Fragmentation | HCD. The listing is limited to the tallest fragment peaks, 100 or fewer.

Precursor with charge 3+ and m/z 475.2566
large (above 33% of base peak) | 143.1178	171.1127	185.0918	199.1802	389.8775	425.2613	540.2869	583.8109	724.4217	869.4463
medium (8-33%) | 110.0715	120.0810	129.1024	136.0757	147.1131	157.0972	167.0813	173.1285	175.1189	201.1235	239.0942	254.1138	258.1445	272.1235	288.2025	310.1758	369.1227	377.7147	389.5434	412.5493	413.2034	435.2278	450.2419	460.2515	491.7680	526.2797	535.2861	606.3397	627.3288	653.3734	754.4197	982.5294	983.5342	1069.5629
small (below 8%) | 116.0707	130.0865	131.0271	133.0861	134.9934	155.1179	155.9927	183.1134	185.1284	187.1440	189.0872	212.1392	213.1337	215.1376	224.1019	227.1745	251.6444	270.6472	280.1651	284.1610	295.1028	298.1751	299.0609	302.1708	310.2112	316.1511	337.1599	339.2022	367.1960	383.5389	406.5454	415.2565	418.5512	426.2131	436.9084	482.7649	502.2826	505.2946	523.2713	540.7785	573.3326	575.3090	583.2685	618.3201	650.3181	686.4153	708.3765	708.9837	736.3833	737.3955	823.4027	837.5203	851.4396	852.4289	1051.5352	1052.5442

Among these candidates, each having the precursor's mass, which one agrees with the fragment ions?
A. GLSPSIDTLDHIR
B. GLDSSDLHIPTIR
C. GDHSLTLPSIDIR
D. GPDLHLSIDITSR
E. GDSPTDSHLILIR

A fits best.

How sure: 99%
Annotated peaks: 175.1189 (y1), 288.2025 (y2), 425.2613 (y3), 213.1337 (y3²⁺), 540.2869 (y4), 270.6472 (y4²⁺), 653.3734 (y5), 754.4197 (y6), 377.7147 (y6²⁺), 869.4463 (y7), 435.2278 (y7²⁺), 982.5294 (y8), 491.7680 (y8²⁺), 1069.5629 (y9), 535.2861 (y9²⁺), 583.8109 (y10²⁺), 389.5434 (y10³⁺), 627.3288 (y11²⁺), 418.5512 (y11³⁺), 171.1127 (b2), 258.1445 (b3), 737.3955 (y6-NH3), 851.4396 (y7-H2O), 482.7649 (y8-H2O²⁺), 1052.5442 (y9-NH3), 526.2797 (y9-H2O²⁺), 618.3201 (y11-H2O²⁺), 143.1178 (a2), 157.0972 (int. SP-CO), 167.0813 (int. SP-H2O), 173.1285 (int. LS-CO), 183.1134 (int. LS-H2O), 185.0918 (int. SP), 187.1440 (int. TL-CO), 201.1235 (int. LS), 215.1376 (int. TL), 254.1138 (int. SPS-H2O), 272.1235 (int. SPS), 280.1651 (int. LSP-H2O), 298.1751 (int. LSP), 316.1511 (int. SID), 413.2034 (int. PSID), 110.0715 (imm(H)), 389.8775 (y10³⁺ isotope), 983.5342 (y8 isotope)